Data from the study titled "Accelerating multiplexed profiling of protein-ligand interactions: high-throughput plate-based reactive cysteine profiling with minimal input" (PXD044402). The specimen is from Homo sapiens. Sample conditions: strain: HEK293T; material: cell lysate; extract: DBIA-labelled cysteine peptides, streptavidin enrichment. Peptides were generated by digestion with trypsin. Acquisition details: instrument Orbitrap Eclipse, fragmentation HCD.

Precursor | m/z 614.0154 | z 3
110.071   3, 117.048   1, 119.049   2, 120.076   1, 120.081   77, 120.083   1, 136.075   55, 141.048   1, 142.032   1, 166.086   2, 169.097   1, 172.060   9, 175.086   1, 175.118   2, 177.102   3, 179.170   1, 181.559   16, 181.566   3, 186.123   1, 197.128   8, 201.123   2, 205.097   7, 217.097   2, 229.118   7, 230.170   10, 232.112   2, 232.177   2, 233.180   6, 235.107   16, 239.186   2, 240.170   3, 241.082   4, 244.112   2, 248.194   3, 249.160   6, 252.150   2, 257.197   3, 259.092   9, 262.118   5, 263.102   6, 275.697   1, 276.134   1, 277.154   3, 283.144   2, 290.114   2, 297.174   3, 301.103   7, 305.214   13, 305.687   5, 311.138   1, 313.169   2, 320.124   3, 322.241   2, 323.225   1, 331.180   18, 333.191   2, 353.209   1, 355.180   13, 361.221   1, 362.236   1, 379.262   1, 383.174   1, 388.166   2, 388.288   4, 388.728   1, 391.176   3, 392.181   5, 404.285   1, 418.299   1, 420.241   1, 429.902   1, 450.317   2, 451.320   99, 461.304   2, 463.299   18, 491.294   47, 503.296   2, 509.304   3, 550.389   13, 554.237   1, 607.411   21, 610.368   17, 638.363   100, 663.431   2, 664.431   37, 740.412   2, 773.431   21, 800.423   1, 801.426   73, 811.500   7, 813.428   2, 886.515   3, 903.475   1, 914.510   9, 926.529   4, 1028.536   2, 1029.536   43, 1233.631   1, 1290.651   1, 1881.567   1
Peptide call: (+304.21)-WFYIDFGGVK(+304.21)
Assignment confidence: confident
Alternatives: nothing close
Elemental formula: C79[13C]14H132N14[15N]4O20 | Precursor error: +1.5 ppm | Matched intensity: 78% | Protein match: Electrogenic aspartate/glutamate antiporter SLC25A13, mitochondrial (SLC25A13, Q9UJS0) | Location: 606-615 | Species: Homo sapiens
Peak identities:
451.32: y1+
550.39: y2+
275.70: y2++
607.41: y3+
664.43: y4+
811.50: y5+
926.53: y6+
491.29: b1+
638.36: b2+
801.43: b3+
914.51: b4+
1029.54: b5+
1233.63: b7+
1290.65: b8+
463.30: a1+
610.37: a2+
773.43: a3+
886.52: a4+
177.10: FG-CO internal
201.12: ID-CO internal
205.10: FG internal
229.12: ID internal
235.11: DF-CO internal
249.16: YI-CO internal
262.12: FGG internal
263.10: DF internal
277.15: YI internal
283.14: FY-CO internal
311.14: FY internal
320.12: DFG internal
392.18: YID internal
120.08: immonium F
136.08: immonium Y
305.21: cleaved tag